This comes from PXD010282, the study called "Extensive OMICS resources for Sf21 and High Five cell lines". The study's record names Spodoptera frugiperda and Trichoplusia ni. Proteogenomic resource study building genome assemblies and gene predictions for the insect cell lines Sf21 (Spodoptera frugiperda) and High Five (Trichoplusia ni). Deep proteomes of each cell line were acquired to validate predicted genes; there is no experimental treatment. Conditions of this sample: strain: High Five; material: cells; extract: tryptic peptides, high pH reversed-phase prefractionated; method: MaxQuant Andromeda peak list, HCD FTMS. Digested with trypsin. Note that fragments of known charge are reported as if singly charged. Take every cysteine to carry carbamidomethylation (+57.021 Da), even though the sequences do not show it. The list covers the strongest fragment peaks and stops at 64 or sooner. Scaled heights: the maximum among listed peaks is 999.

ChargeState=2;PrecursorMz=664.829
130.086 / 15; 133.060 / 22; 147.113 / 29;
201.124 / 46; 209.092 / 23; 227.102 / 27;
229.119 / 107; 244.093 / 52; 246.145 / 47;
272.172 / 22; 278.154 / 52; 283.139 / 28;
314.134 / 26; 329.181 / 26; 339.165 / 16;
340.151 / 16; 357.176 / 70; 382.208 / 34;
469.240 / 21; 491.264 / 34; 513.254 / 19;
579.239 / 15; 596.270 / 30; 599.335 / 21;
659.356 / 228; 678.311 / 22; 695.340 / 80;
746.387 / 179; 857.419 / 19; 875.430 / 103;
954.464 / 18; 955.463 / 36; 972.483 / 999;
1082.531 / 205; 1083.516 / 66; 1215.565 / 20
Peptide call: LDQPESPANVMK
Estimated confidence: 99%
Not ruled out: none
Modifications: none; Formula: C56H93N15O20S; Calculated monoisotopic mass: 1327.6442 Da; Backbone bonds with an ion: 9 of 11; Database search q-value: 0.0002; Neutral mass: 1327.643 Da
Fragment annotation: 147.113 is y1, 278.154 is y2, 491.264 is y4, 659.356 is y6, 746.387 is y7, 875.430 is y8, 972.483 is y9, 1215.565 is y11, 229.119 is b2, 357.176 is b3, 130.086 is y1-NH3, 857.419 is y8-H2O, 954.464 is y9-H2O, 955.463 is y9-NH3, 1082.531 is y10-H2O, 1083.516 is y10-NH3, 339.165 is b3-H2O, 340.151 is b3-NH3, 201.124 is a2, 329.181 is a3, 209.092 is internal PE-H2O, 227.102 is internal PE, 244.093 is internal DQ, 283.139 is internal PAN, 314.134 is internal PES, 382.208 is internal PANV, 596.270 is internal PESPAN